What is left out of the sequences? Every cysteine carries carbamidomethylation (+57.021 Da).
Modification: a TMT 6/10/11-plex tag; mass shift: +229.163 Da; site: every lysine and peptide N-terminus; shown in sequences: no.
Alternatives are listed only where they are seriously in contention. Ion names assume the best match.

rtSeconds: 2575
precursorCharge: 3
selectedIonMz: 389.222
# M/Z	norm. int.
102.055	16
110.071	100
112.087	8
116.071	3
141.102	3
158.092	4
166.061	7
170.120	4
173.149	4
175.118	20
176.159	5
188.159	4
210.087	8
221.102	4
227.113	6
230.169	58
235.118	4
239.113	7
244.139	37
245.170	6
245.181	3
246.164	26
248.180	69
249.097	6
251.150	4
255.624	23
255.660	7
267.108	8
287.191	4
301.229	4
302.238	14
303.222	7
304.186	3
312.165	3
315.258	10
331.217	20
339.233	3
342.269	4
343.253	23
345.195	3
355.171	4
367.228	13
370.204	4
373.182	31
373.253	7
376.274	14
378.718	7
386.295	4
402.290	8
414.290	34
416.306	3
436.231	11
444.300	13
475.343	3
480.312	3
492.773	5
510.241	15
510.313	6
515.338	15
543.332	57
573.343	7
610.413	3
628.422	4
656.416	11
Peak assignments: 175.118 is y1 +R; 244.139 is y2 +S(-h2o); 373.182 is y3 +E; 510.241 is y4 +H; 255.624 is y4(2+); 312.165 is y5(2+) +I; 343.253 is b1 +I; 414.290 is b2 +A; 543.332 is b3 +E; 656.416 is b4 +I; 158.092 is y1-NH3; 227.113 is y2-NH3; 355.171 is y3-H2O; 315.258 is a1; 386.295 is a2; 515.338 is a3; 628.422 is a4; 239.113 is internal HE-CO; 249.097 is internal HE-H2O; 251.150 is internal IH; 267.108 is internal HE; 102.055 is immonium E; 110.071 is immonium H; 112.087 is immonium R-NH3; 230.169 is cleaved tag
Candidate sequences:
  IAEIHES(-h2o)R (confidence 90%)
Monoisotopic mass: 1164.6454 Da
Share of listed intensity explained: 61%
Bonds covered: 7 of 7
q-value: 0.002
Protein's organism: Mus musculus
Observed mass: 1164.644 Da
Order not fixed by the main ion series: none

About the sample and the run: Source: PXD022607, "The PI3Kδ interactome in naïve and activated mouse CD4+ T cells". This one is from Mus musculus. Proteolytic enzyme: trypsin. Spectra were acquired by HCD fragmentation; the instrument was Q Exactive Plus.